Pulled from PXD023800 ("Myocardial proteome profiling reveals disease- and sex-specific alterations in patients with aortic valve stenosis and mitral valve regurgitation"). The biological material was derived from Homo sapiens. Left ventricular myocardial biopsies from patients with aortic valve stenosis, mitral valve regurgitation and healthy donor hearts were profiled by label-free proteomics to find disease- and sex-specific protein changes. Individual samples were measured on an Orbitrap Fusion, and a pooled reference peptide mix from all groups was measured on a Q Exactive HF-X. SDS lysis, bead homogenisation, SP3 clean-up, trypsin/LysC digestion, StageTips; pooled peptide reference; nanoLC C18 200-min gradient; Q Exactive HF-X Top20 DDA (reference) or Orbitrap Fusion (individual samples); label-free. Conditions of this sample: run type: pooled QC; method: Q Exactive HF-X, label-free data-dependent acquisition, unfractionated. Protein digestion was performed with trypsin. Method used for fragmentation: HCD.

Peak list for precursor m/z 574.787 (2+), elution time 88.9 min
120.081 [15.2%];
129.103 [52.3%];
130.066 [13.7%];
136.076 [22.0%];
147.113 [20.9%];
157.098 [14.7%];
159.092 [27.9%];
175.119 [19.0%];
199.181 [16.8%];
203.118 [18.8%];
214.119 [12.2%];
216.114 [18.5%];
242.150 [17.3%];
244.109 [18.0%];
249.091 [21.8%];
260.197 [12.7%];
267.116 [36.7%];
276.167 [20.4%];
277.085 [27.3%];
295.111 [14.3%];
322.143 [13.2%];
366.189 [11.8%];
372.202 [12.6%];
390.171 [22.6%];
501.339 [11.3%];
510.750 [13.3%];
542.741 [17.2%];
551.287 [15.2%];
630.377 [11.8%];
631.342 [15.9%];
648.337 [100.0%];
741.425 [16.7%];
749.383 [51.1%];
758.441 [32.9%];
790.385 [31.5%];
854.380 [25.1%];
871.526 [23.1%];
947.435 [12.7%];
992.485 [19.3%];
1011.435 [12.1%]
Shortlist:
1. GVGWTPPGSYK [high]
Mods: none | Theoretical neutral mass: 1147.5662 Da | Bonds covered: 6 of 10 | Protein's organism: Homo sapiens | Order taken from the database: G1-V2, P7-Y10
Peak labels:
147.113: y1+
551.287: y5+
648.337: y6+
749.383: y7+
992.485: y9+
157.098: b2+
214.119: b3+
366.189: y7-H2O++
129.103: a2+
136.076: Imm-Y
159.092: Imm-W
Likely interfering peptide: M[Oxidation]ELQEIQLK, charge 2, m/z 574.31; its peaks: y2+ 260.197, b2+ 277.085, b3+ 390.171, y4+ 501.339, y6+ 758.441, y7+ 871.526